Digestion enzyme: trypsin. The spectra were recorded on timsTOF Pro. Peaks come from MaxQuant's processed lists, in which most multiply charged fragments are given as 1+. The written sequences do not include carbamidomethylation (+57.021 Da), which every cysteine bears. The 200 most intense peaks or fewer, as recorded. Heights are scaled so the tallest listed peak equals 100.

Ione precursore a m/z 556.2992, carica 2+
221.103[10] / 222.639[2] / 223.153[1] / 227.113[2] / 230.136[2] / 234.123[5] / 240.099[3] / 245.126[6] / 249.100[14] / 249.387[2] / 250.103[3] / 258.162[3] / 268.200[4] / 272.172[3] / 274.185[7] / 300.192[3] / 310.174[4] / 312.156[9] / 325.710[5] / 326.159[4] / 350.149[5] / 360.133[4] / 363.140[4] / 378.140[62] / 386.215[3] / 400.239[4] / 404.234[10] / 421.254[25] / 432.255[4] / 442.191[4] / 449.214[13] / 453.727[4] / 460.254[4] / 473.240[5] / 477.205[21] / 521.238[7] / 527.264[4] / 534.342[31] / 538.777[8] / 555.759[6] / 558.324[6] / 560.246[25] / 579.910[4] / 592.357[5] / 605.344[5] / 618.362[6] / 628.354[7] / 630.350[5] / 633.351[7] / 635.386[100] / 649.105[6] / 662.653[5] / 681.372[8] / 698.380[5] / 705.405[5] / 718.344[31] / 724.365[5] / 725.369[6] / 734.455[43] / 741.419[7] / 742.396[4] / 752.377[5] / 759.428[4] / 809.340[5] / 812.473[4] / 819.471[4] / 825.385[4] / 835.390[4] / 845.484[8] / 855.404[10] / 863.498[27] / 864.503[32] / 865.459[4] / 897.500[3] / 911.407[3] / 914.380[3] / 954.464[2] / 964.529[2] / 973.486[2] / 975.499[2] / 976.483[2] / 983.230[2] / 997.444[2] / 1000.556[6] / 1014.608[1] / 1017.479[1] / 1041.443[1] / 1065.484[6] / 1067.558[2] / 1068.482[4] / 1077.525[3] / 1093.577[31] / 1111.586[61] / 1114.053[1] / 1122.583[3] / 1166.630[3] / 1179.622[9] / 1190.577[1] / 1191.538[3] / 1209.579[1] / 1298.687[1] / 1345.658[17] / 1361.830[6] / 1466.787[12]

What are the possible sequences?
(-18.01)-EHEVTIFVR (confidence 90%)

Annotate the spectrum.
274.185 y(2); 421.254 y(3); 534.342 y(4); 635.386 y(5); 734.455 y(6); 863.498 y(7); 432.255 y(7) 2+; 1000.556 y(8); 249.100 b(2); 378.140 b(3); 477.205 b(4); 404.234 y(3)-NH3; 618.362 y(5)-NH3; 845.484 y(7)-H2O; 360.133 b(3)-H2O; 560.246 b(5)-H2O; 221.103 a(2); 350.149 a(3); 449.214 a(4); 1111.586 prec; 250.103 b(2) iso1

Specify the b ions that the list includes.
b2, b3 and b4.